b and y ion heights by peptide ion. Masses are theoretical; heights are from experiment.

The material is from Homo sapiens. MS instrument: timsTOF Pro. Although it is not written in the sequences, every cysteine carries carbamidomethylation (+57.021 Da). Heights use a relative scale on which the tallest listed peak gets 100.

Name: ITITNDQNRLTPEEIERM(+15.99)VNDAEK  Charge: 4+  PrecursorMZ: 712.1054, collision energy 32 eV
739.843	100 y12++
788.370	96 y13++
900.442	91 b8
786.399	62 b7
869.952	61 b15++
347.193	59 y3
489.737	53 y8++
610.801	48 y10++
576.262	44 y5
215.139	39 b2
675.322	29 y11++

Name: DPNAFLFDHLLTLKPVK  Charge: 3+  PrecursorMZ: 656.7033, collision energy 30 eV
785.971	100 y13++
398.167	76 b4
524.847	76 y9++
878.511	61 y15++
343.234	58 y3
327.130	55 b3
582.361	54 y10++
213.087	51 b2
655.895	46 y11++
712.437	46 y12++
927.038	46 y16++
545.235	41 b5
798.545	37 y7
584.413	35 y5
585.783	32 b10++
911.629	31 y8
529.241	31 b9++
692.848	31 b12++
685.461	30 y6
749.390	30 b13++
471.329	28 y4
920.415	27 b8
1163.715	27 y10
861.964	24 b15++
821.490	21 y14++
1048.688	20 y9
813.438	17 b14++
911.499	16 b16++
642.325	13 b11++
805.388	13 b7
658.320	11 b6
1057.474	4 b9
1384.690	3 b12

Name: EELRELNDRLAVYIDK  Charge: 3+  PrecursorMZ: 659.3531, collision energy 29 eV
489.293	100 y8++
546.806	83 y9++
262.140	77 y2
538.287	73 y4
375.224	71 y3
724.891	67 y12++
660.370	65 y11++
915.473	64 b15++
857.960	56 b14++
719.886	56 b12++
999.474	56 b8
634.833	55 b10++
670.352	49 b11++
801.418	20 b13++

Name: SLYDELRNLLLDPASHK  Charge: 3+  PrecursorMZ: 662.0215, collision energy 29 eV
539.294	100 y5
270.150	93 y5++
654.321	86 y6
767.405	86 y7
364.187	85 b3
892.471	78 y15++
753.425	76 y13++
497.290	61 y9++
688.904	52 y12++
991.484	50 b8
810.939	49 y14++
496.246	48 b8++
439.224	43 b7++
371.204	39 y3
880.489	38 y8
609.330	33 b10++
552.788	31 b9++
608.256	25 b5
1217.652	21 b10
1104.568	20 b9

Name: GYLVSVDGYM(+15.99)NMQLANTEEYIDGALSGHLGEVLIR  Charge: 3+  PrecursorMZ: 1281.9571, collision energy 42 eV
497.296	100 y9++
401.287	69 y3
433.245	69 b4
619.345	47 b6
520.277	41 b5
799.504	15 y7